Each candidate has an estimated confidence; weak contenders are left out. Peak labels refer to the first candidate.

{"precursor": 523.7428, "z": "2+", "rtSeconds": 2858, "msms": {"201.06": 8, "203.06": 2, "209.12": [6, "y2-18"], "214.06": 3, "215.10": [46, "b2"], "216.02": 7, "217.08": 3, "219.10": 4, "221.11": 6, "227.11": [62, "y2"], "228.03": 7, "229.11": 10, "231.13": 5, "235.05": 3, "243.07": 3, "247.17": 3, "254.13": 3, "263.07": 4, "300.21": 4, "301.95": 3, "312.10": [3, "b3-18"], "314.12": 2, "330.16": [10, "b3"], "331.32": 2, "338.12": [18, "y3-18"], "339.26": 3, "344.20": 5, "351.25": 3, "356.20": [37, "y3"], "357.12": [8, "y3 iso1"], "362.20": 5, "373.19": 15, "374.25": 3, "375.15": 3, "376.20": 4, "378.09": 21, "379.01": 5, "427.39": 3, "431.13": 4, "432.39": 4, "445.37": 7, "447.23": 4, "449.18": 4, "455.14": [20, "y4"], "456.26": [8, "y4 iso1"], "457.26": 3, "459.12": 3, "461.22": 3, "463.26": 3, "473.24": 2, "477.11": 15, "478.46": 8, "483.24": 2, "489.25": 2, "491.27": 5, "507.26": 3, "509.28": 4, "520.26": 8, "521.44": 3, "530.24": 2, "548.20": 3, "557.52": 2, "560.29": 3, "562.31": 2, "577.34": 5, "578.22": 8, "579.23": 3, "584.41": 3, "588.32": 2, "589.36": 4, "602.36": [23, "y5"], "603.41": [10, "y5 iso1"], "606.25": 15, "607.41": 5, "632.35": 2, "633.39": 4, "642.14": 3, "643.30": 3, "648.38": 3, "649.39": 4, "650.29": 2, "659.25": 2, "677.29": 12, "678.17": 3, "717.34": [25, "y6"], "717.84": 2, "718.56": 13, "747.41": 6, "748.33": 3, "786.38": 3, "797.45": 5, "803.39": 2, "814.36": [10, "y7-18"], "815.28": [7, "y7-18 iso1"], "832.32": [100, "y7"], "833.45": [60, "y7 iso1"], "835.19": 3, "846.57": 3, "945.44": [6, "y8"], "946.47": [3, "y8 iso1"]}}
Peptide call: TLDDFVEAH
Assignment confidence: firm
Elemental formula: C46H67N11O17 | Theoretical neutral mass: 1045.4716 Da | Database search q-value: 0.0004 | Termini: one end was not made by the enzyme

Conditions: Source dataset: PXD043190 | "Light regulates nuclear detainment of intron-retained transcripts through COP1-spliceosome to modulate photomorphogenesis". Sample species: Arabidopsis thaliana. Recorded for this sample: genotype: DCS6 overexpression (YFP tag); treatment: immunoprecipitation bait DCS6 (YFP tag). Enzyme: trypsin. MS2 spectra: HCD, acquired on Orbitrap Fusion. Low-resolution MS/MS; allow 0.5 m/z on fragment masses.